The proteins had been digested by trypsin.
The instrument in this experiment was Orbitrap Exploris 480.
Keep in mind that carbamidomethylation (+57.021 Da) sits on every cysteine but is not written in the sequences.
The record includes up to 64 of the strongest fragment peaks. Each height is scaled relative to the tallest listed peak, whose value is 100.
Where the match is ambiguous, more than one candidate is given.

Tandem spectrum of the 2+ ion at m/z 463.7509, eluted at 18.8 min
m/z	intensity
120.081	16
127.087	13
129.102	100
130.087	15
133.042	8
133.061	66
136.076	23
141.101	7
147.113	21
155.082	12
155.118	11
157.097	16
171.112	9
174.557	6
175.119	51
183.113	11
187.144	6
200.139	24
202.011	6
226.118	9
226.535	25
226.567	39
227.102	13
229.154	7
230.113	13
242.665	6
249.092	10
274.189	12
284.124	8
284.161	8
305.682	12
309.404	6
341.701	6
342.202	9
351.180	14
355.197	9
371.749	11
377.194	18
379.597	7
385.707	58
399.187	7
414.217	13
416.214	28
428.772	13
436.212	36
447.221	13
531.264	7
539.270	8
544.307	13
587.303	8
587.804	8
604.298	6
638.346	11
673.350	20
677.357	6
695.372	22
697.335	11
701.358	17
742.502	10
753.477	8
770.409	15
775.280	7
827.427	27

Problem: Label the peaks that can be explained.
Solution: y1 +N 133.061, y4 +PSV 416.214, y5 +K 544.307, y6 +E 673.350, y7 +P 770.409, y7^2 385.707, y8 +G 827.427, y8^2 414.217, b2 +VG 157.097, b7 695.372, y4-NH3 399.187, y7-NH3^2 377.194, b7-H2O 677.357, a2 129.102, int GPE 284.124, int PSV 284.161, int PEK 355.197

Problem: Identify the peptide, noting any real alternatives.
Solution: {"VGPEKPSVN": 0.99}